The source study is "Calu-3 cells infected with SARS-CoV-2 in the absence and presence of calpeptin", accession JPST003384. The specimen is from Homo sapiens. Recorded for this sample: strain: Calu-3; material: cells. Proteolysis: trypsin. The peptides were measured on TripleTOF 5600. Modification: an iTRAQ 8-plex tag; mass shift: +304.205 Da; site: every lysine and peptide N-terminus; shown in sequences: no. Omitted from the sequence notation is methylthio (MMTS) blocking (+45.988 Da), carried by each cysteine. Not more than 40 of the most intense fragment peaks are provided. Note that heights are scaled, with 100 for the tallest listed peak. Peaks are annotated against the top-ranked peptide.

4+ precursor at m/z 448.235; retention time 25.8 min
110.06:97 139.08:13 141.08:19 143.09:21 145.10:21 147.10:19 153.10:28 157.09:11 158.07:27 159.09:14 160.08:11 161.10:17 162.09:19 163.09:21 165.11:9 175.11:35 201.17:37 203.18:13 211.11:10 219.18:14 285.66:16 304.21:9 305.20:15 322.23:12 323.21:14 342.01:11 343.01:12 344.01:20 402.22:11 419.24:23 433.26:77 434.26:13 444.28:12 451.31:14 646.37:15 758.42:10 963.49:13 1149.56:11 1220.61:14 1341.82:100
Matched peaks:
419.24	y3
646.37	y5
963.49	y8
1149.56	y10
1220.61	y11
433.26	b1
285.66	b2++
402.22	y3-NH3
Proposed sequence: QHAADTSEARPFR
ID confidence: 0.99
Mods: only the fixed ones; Intensity explained: 20%; Bonds covered: 6 of 12; Species: Homo sapiens; Precursor neutral mass: 1788.911 Da; Residues the ladder does not order: A4-D5, T6-E8, A9-R10, P11-R13